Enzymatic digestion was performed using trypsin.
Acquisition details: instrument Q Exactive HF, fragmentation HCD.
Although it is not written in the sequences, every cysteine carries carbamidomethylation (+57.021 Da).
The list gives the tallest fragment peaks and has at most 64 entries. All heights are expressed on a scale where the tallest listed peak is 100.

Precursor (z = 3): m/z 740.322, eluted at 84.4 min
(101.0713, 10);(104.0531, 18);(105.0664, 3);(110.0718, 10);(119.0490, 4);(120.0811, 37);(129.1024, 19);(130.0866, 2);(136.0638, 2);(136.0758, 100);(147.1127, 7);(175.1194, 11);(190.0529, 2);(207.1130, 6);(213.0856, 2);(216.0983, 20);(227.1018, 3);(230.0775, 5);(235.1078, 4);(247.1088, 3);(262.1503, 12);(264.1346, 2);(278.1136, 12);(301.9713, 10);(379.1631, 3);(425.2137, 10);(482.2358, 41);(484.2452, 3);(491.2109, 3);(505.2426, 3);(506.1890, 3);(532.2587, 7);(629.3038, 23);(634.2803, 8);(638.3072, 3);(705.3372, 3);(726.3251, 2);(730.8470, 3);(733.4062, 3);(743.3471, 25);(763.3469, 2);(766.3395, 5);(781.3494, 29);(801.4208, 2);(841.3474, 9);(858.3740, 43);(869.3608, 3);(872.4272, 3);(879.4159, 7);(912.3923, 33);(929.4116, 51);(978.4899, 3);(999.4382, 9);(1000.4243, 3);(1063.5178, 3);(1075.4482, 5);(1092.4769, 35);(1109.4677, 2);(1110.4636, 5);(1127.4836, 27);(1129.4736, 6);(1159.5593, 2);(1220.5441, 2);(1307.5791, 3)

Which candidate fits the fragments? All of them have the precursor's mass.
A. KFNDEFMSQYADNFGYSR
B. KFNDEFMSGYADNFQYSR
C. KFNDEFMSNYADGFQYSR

Result: A, KFNDEFMSQYADNFGYSR.

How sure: high, 99%
What each peak is: 175.1194 y1 | 262.1503 y2 | 425.2137 y3 | 482.2358 y4 | 629.3038 y5 | 743.3471 y6 | 858.3740 y7 | 929.4116 y8 | 1092.4769 y9 | 1220.5441 y10 | 1307.5791 y11 | 505.2426 b4 | 634.2803 b5 | 781.3494 b6 | 912.3923 b7 | 1127.4836 b9 | 869.3608 b14^2 | 726.3251 y6-NH3 | 841.3474 y7-NH3 | 1075.4482 y9-NH3 | 763.3469 b6-H2O | 491.2109 b8-H2O^2 | 1109.4677 b9-H2O | 1110.4636 b9-NH3 | 207.1130 internal YA-CO | 216.0983 internal SQ | 230.0775 internal ND | 235.1078 internal YA | 379.1631 internal SQY | 506.1890 internal FNDE | 101.0713 imm. Q | 104.0531 imm. M | 120.0811 imm. F | 136.0758 imm. Y